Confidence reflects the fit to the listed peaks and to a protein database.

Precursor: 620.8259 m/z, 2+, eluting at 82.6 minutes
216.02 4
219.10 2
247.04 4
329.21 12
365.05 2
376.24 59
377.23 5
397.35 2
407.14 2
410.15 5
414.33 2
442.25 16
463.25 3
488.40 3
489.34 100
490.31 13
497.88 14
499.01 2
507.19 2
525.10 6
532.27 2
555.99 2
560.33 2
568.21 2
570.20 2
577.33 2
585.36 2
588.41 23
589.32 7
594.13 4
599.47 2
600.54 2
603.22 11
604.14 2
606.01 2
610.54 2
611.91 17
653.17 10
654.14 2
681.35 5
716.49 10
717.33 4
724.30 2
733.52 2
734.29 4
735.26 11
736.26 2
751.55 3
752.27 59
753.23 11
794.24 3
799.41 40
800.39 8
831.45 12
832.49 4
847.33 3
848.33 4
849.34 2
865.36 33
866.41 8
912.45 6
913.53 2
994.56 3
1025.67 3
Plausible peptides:
#1 DMYDQVLK(+229.16) (99%)
Chemical formula: C52[13C]4H90N11[15N]O17S; Calculated mass: 1239.6372 Da; Error: +0.0 ppm; Matched intensity: 74%; Bond coverage: 6 of 7; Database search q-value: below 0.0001
Ion assignments:
- a2, 219.10
- b2, 247.04
- y1, 376.24
- y1+i, 377.23
- b3, 410.15
- y2, 489.34
- y2+i, 490.31
- y6^2, 497.88
- b4-H2O, 507.19
- b4, 525.10
- y3, 588.41
- y3+i, 589.32
- precursor-H2O^2, 611.91
- b5, 653.17
- b5+i, 654.14
- y4, 716.49
- y4+i, 717.33
- a6, 724.30
- b6-H2O, 734.29
- b6-NH3, 735.26
- b6-NH3+i, 736.26
- b6, 752.27
- b6+i, 753.23
- y5, 831.45
- y5+i, 832.49
- b7-H2O, 847.33
- b7-NH3, 848.33
- b7-NH3+i, 849.34
- b7, 865.36
- b7+i, 866.41
- y6, 994.56

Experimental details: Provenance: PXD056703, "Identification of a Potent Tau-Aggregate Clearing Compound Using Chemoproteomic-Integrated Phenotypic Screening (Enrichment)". The biological source of the sample is Homo sapiens. Recorded for this sample: strain: SH-SY5Y; material: cell lysate; extract: streptavidin enrichment of probe-labelled proteins. enzyme=trypsin. Which instrument and fragmentation? Orbitrap Fusion Lumos and CID. MS2 resolution: low (0.5 m/z tolerance).